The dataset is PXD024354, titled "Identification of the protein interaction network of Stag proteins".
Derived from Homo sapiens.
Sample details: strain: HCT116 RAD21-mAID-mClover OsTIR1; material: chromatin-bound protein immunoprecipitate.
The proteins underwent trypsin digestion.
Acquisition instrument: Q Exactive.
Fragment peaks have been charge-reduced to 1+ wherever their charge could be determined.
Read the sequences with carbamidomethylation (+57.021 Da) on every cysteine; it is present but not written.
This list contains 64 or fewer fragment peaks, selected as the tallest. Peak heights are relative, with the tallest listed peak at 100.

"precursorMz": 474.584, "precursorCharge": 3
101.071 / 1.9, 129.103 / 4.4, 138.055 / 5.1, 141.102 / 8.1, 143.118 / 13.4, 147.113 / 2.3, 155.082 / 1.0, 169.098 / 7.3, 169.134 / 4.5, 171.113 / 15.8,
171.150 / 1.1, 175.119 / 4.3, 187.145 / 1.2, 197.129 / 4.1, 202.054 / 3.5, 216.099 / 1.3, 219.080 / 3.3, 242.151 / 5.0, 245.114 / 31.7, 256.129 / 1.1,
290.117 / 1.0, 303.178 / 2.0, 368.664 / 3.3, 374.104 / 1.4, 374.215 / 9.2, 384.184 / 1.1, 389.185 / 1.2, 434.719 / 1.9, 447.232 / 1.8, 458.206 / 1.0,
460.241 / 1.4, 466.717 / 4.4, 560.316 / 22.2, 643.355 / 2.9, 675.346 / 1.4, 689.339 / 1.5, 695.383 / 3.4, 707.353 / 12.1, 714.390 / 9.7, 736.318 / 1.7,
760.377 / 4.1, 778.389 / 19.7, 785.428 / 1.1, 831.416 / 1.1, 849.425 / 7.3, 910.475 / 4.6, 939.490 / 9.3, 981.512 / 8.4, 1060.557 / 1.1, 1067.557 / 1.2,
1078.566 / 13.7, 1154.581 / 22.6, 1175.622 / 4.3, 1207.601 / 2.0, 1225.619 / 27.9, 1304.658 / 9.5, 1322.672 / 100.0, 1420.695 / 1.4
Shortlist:
* VPASQPRPESKPE [confident]
PTMs: none
Monoisotopic mass: 1420.7310 Da
Backbone bonds with an ion: 7 of 12
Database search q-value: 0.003
Source protein: Ras GTPase-activating protein-binding protein 1 (G3BP1, Q13283)
Organism: Homo sapiens
Cleavage: one end was not made by the enzyme
Marked peaks:
101.071	Q immonium
141.102	PA-CO internal
169.098	PA internal
169.134	a2
197.129	b2
216.099	SQ internal
245.114	y2
256.129	PAS internal
460.241	y4
695.383	PRPESK internal
939.490	y8
1067.557	y9
1154.581	y10
1207.601	y11-H2O
1225.619	y11
1304.658	y12-H2O
1322.672	y12